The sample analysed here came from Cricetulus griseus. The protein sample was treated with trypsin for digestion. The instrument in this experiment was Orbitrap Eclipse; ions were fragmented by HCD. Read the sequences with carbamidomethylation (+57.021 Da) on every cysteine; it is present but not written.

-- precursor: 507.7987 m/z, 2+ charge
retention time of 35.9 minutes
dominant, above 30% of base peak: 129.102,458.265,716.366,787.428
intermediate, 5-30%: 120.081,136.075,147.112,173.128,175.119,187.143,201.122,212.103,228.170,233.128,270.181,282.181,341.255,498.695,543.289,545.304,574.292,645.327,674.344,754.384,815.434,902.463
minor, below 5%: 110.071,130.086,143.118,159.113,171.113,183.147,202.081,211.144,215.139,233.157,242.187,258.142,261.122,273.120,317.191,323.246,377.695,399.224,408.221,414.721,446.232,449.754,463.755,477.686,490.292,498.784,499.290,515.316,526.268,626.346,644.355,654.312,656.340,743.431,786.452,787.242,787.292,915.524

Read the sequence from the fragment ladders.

Charge 2+ and m/z 507.7987 put the neutral mass of the precursor at 1013.583 Da.

y series read C-terminus first; origin at water plus a proton (19.018):
y1 175.119: +156.101 = R
y 545.304: +370.185 = an unresolved gap
y 674.344: +129.040 = E
y 787.428: +113.084 = L/I
y 915.524: +128.096 = K
Difference between MH+ and the last y ion: 99.07 = V

b series, read from the N-terminus, beginning at a proton (1.007):
b2 228.170: +227.163 = maybe K + V; order not shown
b3 341.255: +113.085 = L/I

These steps get as far as VKLE[gap 370.185]R, leaving the gaps open. Mass does not tell L from I, so L stands for either.

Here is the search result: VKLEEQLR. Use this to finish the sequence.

Gap 370.185 -> EQL (370.185)
Whole peptide: calculated 1013.587 Da, measured 1013.583.

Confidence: confident, 98%
Explained peaks: 787.43 y6+, 458.27 y7++, 674.34 y5+, 228.17 b2+, 175.12 y1+, 545.30 y4+, 341.26 b3+, 449.75 y7-NH3++, 915.52 y7+, 499.29 p-NH3++, 211.14 b2-NH3+, 323.25 b3-H2O+, 656.34 y5-H2O+
Looks chimeric with: LSVAAQEAAR (2+, m/z 508.28): 201.12 b2+, 317.19 y3+, 446.23 y4+, 574.29 y5+, 645.33 y6+, 716.37 y7+, 815.43 y8+, 902.46 y9+